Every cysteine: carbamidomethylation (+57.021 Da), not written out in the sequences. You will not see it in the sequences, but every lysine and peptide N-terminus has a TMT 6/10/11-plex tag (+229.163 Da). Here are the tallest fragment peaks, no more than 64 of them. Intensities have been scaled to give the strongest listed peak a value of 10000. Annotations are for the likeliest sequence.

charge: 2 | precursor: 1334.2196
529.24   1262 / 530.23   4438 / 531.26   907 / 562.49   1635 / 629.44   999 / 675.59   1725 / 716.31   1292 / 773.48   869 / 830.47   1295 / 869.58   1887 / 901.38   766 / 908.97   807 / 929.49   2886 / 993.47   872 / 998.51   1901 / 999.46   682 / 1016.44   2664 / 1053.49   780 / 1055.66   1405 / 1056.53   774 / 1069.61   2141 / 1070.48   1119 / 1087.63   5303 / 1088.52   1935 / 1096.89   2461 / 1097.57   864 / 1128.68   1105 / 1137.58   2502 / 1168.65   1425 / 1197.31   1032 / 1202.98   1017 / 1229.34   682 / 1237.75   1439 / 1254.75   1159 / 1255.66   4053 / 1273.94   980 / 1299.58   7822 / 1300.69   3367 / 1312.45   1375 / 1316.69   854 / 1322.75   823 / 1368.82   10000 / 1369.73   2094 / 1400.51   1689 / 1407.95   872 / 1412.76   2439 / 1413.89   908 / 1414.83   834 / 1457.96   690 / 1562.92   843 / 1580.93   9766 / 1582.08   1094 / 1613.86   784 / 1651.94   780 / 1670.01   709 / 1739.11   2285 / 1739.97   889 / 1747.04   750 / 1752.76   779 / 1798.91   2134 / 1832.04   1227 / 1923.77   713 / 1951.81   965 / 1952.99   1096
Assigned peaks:
| m/z | ion |
|---|---|
| 562.49 | y3 +SVK |
| 675.59 | y4 +L |
| 869.58 | y6 +GH |
| 1055.66 | y8 +GE |
| 1168.65 | y9 +L |
| 1255.66 | y10 +S |
| 1368.82 | y11 +I |
| 1580.93 | y13 +PD |
| 1739.11 | y15 +SA |
| 530.23 | b4 |
| 629.44 | b5 +V |
| 716.31 | b6 +S |
| 773.48 | b7 +G |
| 830.47 | b8 +G |
| 929.49 | b9 +V |
| 1016.44 | b10 +S |
| 1087.63 | b11 +A |
| 1299.58 | b13 +PD |
| 1412.76 | b14 +I |
| 1670.01 | b17 +SLG |
| 1798.91 | b18 +E |
| 1053.49 | b21 2+ +GHL |
| 1237.75 | y10-H2O |
| 1562.92 | y13-H2O |
| 901.38 | a9 |
| 998.51 | y7 or b10-H2O |
| 1069.61 | b11-H2O or y20 2+ |
| 531.26 | b4 13C |
| 1056.53 | y8 13C |
| 1088.52 | b11 13C |
| 1300.69 | b13 13C |
| 1369.73 | y11 13C |
| 1413.89 | b14 13C |
| 1582.08 | y13 13C |
| 1739.97 | y15 13C |
What it could be:
  GGADVSGGVSAPDISLGEGHLSVK | 99%
Modified residues: only the fixed ones; Formula: C109[13C]8H193N29[15N]2O39; Precursor mass error: -1.3 ppm; Backbone bonds with an ion: 16 of 23; Neutral mass: 2666.425 Da

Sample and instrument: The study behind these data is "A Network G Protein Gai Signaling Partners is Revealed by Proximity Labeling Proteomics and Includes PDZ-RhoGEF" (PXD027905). The sample was obtained from Homo sapiens. The proteins had been digested by trypsin. Mass spectrometer: Orbitrap Fusion. Fragmentation method: CID. Fragment tolerance: 0.5 m/z.